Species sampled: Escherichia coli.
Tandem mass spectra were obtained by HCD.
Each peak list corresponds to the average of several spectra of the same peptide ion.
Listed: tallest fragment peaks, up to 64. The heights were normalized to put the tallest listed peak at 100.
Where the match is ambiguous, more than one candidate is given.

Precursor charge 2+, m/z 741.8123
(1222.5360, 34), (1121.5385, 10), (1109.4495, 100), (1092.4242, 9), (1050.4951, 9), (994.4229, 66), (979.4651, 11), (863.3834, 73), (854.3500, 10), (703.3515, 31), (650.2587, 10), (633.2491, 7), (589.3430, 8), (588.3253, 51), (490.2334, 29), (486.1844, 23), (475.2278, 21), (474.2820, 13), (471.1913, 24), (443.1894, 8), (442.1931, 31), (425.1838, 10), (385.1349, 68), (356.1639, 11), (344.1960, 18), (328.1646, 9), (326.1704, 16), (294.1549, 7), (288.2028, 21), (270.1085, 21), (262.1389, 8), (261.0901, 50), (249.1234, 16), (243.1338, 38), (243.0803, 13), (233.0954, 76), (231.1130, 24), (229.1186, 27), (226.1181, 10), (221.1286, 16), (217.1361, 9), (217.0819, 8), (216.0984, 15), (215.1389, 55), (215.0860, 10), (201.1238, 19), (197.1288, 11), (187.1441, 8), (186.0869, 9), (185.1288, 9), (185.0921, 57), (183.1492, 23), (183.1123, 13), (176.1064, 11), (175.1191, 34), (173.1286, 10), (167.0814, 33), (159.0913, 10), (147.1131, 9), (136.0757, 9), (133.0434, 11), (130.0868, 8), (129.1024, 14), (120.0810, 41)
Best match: EMIDMC[Carbamidomethyl]DNWLR, probability 0.99
Mods: carbamidomethylation on C6; Formula: C61H95N17O20S3; Theoretical neutral mass: 1481.6101 Da; Explained intensity: 46%; Bonds covered: 9 of 10
Identified fragments:
(1222.5360, 34) y9, (1121.5385, 10) n/a, (1109.4495, 100) y8, (1092.4242, 9) y8-NH3, (1050.4951, 9) n/a, (994.4229, 66) y7, (979.4651, 11) n/a, (863.3834, 73) y6, (854.3500, 10) n/a, (703.3515, 31) y5, (650.2587, 10) n/a, (633.2491, 7) n/a, (589.3430, 8) n/a, (588.3253, 51) y4, (490.2334, 29) n/a, (486.1844, 23) n/a, (475.2278, 21) n/a, (474.2820, 13) y3, (471.1913, 24) b4-H2O, (443.1894, 8) n/a, (442.1931, 31) n/a, (425.1838, 10) n/a, (385.1349, 68) n/a, (356.1639, 11) b3-H2O, (344.1960, 18) n/a, (328.1646, 9) n/a, (326.1704, 16) n/a, (294.1549, 7) n/a, (288.2028, 21) y2, (270.1085, 21) n/a, (262.1389, 8) n/a, (261.0901, 50) b2, (249.1234, 16) n/a, (243.1338, 38) n/a, (243.0803, 13) b2-H2O, (233.0954, 76) a2, (231.1130, 24) n/a, (229.1186, 27) internal-ID, (226.1181, 10) n/a, (221.1286, 16) n/a, (217.1361, 9) n/a, (217.0819, 8) n/a, (216.0984, 15) n/a, (215.1389, 55) n/a, (215.0860, 10) n/a, (201.1238, 19) internal-ID-CO, (197.1288, 11) n/a, (187.1441, 8) n/a, (186.0869, 9) n/a, (185.1288, 9) n/a, (185.0921, 57) n/a, (183.1492, 23) n/a, (183.1123, 13) n/a, (176.1064, 11) n/a, (175.1191, 34) y1, (173.1286, 10) n/a, (167.0814, 33) n/a, (159.0913, 10) Imm-W, (147.1131, 9) n/a, (136.0757, 9) n/a, (133.0434, 11) Imm-C(cam), (130.0868, 8) n/a, (129.1024, 14) n/a, (120.0810, 41) n/a